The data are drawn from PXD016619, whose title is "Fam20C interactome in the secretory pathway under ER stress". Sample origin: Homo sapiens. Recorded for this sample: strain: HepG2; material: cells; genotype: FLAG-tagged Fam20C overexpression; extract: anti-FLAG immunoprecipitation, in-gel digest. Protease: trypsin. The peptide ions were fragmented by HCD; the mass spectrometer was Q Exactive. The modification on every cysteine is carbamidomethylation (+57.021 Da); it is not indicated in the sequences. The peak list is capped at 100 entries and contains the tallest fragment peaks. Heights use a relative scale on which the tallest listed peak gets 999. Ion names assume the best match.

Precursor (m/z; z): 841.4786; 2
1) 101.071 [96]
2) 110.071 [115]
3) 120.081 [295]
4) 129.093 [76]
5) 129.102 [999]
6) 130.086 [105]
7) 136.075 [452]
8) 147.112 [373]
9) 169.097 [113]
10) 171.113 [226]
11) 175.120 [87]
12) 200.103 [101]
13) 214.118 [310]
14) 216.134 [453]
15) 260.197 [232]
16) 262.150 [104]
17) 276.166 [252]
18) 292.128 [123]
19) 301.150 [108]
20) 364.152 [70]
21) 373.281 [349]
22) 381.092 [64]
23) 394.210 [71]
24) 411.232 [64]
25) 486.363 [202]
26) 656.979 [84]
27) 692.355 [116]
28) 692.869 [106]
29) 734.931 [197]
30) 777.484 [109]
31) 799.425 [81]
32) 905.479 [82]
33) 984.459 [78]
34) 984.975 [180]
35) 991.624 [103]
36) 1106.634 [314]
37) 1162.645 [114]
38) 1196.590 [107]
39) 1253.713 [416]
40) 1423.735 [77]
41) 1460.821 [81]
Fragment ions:
y1 147.11
y2 260.20
y3 373.28
y4 486.36
y6 777.48
y8 991.62
y9 1106.63
y10 1253.71
y12++ 734.93
b2 214.12
b3 301.15
b8 905.48
b10 1196.59
y1-H2O 129.10
y1-NH3 130.09
b4-H2O 411.23
internal SK 216.13
internal YQ 292.13
internal FDT 364.15
imm. Q 101.07
imm. F 120.08
imm. Y 136.08
Putative IDs:
* VNSKFDTIYQILLK | firm, 99%
Mods: none | Chemical formula: C79H128N18O22 | Monoisotopic mass: 1680.9451 Da | Precursor error: -1.4 ppm | Share of listed intensity explained: 72% | Backbone bonds with an ion: 10 of 13 | Source protein: E3 ubiquitin/ISG15 ligase TRIM25 (TRIM25, Q14258) | Precursor neutral mass: 1680.943 Da | Order taken from the database: V1-N2, T7-I8, Y9-Q10